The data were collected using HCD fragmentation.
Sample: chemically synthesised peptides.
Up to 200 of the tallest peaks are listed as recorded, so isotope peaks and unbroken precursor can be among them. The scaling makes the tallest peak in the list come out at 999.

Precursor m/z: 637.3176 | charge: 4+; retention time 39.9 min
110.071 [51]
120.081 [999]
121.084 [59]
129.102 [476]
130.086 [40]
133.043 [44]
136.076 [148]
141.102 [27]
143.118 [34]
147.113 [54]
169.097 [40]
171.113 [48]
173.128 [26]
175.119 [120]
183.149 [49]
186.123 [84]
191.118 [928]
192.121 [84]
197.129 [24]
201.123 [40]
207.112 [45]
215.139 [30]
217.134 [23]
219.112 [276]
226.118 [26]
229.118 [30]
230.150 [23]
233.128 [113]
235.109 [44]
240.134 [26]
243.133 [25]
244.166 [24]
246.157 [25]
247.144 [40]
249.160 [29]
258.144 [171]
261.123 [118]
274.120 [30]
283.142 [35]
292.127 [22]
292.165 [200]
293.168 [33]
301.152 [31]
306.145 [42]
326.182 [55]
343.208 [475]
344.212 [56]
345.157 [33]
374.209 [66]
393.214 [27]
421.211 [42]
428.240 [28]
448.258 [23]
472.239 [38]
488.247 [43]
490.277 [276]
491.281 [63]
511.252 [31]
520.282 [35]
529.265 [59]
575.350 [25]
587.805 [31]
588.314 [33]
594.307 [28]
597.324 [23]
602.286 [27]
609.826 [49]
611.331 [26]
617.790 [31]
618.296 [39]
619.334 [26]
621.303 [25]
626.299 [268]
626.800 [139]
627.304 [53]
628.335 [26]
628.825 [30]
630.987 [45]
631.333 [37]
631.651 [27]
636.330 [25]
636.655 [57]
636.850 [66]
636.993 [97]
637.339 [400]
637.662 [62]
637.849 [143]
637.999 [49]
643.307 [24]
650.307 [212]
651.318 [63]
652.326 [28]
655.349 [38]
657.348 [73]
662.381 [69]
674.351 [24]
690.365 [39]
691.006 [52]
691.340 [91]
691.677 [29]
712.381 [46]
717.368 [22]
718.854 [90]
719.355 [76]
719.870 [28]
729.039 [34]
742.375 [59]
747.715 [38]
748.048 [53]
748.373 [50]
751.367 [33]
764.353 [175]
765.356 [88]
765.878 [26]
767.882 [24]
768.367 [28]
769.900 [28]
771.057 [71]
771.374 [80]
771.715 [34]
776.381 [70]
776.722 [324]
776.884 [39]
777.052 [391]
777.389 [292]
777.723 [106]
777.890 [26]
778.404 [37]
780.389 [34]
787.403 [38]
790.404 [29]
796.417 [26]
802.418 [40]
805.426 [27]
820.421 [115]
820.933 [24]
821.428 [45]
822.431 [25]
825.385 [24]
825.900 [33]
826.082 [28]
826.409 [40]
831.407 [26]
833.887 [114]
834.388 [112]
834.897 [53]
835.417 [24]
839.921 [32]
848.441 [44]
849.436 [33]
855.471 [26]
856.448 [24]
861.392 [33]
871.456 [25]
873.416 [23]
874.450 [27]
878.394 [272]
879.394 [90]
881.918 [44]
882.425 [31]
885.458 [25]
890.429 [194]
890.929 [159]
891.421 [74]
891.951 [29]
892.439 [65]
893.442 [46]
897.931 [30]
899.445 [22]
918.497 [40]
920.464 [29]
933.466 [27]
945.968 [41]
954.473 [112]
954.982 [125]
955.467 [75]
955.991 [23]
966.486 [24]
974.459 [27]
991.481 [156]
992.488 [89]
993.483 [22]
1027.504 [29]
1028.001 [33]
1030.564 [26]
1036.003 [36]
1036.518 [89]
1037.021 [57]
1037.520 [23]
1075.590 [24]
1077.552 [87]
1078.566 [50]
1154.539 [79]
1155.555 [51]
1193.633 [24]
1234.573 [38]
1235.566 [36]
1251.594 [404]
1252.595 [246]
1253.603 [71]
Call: AFSGIYKLDDGKPYLNNC(cam)FPAR [99%]
Molecular formula: C116H172N30O33S | Monoisotopic mass: 2545.2424 Da | Precursor error: -0.4 ppm | Share of listed intensity explained: 66% | Cleavages seen: 18 of 21 | Residues whose order the peaks leave open: A1-F2, G4-I5, G11-K12
Fragment assignments: 120.081 imm(F), 191.118 a(2), 343.208 y(3), 1251.594 y(10), 777.052 y(20)^3+i, 776.722 y(20)^3, 777.389 y(20)^3+2i, 219.112 b(2), 490.277 y(4), 878.394 y(7), 626.299 y(10)^2, 1252.595 y(10)+i, 650.307 y(5), 292.165 internal-YK, 890.429 y(15)^2, 764.353 y(6), 258.144 internal-SGI, 890.929 y(15)^2+i, 991.481 y(8), 136.076 imm(Y), 626.800 y(10)^2+i, 954.982 y(16)^2+i, 175.119 y(1), 261.123 internal-PY, 833.887 y(14)^2, 233.128 internal-PY-28, 954.473 y(16)^2, 834.388 y(14)^2+i, 777.723 y(20)^3+3i, 691.340 y(17)^3+i, 718.854 y(12)^2, 879.394 y(7)+i, 992.488 y(8)+i, 765.356 y(6)+i, 186.123 internal-GK, 192.121 a(2)+i, 1154.539 y(9), 719.355 y(12)^2+i, 1253.603 y(10)+2i, 776.381 y(13)^2, 374.209 internal-PYL, 491.281 y(4)+i, 121.084 imm(F)+i, 344.212 y(3)+i, 326.182 y(3)-17, 627.304 y(10)^2+2i, 748.048 y(19)^3+i, 834.897 y(14)^2+2i, 691.006 y(17)^3, 171.113 internal-GI, 207.112 internal-FS-28, 133.043 imm(C(cam)), 235.109 internal-FS, 881.918 y(15)-17^2, 488.247 internal-PYLN, 306.145 b(3), 421.211 internal-SGIY, 945.968 y(16)-17^2, 169.097 internal-PA, 201.123 internal-LD-28, 776.884 y(13)^2+i, 618.296 y(10)-17^2+i, 1234.573 y(10)-17, 472.239 internal-KLDD, 747.715 y(19)^3, 1036.003 y(17)^2, 1235.566 y(10)-17+i, 143.118 internal-GI-28, 293.168 internal-YK+i, 1028.001 y(17)-17^2+i, 345.157 b(4)-18, 617.790 y(10)-17^2, 882.425 y(15)-17^2+i, 301.152 internal-DGK, 274.120 internal-FSG-18, 229.118 internal-LD, 691.677 y(17)^3+2i, 891.951 b(16)^2, 1027.504 y(17)-17^2, 141.102 internal-PA-28, 974.459 y(8)-17, 240.134 internal-SGI-18, 621.303 b(6)-18, 246.157 y(2), 993.483 y(8)+2i, 292.127 internal-FSG